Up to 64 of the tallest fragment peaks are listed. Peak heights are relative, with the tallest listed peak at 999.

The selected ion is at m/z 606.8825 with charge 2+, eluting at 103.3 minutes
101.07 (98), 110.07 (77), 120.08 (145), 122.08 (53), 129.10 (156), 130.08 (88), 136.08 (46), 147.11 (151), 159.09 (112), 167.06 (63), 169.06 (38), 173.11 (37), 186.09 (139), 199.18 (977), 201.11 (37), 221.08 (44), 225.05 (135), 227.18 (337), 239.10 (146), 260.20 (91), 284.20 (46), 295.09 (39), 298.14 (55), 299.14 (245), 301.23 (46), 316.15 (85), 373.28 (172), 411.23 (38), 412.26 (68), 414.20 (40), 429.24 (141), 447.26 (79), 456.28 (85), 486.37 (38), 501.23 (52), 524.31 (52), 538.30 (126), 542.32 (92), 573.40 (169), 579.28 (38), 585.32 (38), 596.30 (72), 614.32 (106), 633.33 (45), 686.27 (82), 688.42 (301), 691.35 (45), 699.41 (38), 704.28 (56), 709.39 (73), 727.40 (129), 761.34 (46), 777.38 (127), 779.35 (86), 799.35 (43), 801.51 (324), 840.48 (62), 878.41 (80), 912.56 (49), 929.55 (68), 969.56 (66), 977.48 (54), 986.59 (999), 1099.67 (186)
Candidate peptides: {"ILGQIDSILIK": 0.99}
Calculated monoisotopic mass: 1211.7489 Da
Mass error: +1.3 ppm
Matched intensity: 62%
Bond coverage: 10 of 10
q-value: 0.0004
Measured neutral mass: 1211.750 Da
Peak assignments:
imm Q	101.07
y1	147.11
internal GQ	186.09
a2	199.18
b2	227.18
y2	260.20
b3	284.20
internal IDS-H2O	298.14
internal IDS	316.15
y3	373.28
b4	412.26
internal GQID	414.20
internal IDSI	429.24
y8-H2O++	456.28
y4	486.37
y5	573.40
y6	688.42
a7	699.41
b7-H2O	709.39
b7	727.40
y7	801.51
b8	840.48
y9-NH3	969.56
y9	986.59
y10	1099.67

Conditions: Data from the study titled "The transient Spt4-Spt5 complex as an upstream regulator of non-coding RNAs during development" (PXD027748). The specimen is from Paramecium tetraurelia. Sample conditions: material: whole-cell extract; time: beginning of sexual cycle (meiosis); medium: WGP medium, then starved; extract: anti-FLAG immunoprecipitate. The digesting enzyme was trypsin. Instrument used: Q Exactive.